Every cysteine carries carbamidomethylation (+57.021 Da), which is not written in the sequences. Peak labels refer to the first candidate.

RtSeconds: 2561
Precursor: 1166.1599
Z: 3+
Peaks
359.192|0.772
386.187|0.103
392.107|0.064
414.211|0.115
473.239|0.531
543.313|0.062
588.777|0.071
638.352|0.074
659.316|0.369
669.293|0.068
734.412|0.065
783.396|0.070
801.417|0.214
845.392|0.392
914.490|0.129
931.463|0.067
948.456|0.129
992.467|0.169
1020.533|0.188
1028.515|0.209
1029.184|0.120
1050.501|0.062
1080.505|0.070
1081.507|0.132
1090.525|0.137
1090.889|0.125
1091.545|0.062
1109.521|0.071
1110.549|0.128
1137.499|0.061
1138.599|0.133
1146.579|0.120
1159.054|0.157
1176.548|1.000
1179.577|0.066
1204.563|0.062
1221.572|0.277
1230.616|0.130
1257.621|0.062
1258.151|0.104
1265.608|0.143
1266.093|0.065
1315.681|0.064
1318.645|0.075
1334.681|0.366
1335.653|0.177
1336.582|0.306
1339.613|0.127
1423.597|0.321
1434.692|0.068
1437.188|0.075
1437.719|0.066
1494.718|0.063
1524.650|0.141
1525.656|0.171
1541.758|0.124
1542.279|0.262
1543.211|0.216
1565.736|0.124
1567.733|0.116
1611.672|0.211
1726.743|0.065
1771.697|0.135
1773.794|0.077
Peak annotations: 359.192: y3; 392.107: internal CAC; 473.239: y4; 588.777: y9(2+); 638.352: b6-H2O; 659.316: y5; 801.417: b7-H2O; 845.392: y6; 948.456: b8; 992.467: y7; 1176.548: y9; 1204.563: b10-NH3; 1221.572: b10; 1334.681: b11; 1336.582: y10; 1423.597: y11; 1494.718: b12; 1524.650: y12; 1525.656: y12 isotope; 1565.736: b13; 1611.672: y13; 1771.697: y14
Interpretation: EKLDGLYECILCACCSTSCPSFWWNPDK [99%]
Elemental formula: C151H222N38O48S5
Calculated mass: 3495.4702 Da
Precursor error: -3.5 ppm
Intensity explained: 57%
Bond coverage: 16 of 27
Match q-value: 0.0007
Source protein: Succinate dehydrogenase iron-sulfur subunit (sdhB, P07014)
Residues: 141-168
Measured neutral mass: 3495.458 Da

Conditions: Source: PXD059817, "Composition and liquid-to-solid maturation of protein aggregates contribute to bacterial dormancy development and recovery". The biological source of the sample is Escherichia coli. Sample conditions: material: cells; extract: insoluble protein aggregates (detergent-washed pellet). The peptides come from proteins digested with trypsin. MS/MS acquired on Q Exactive HF.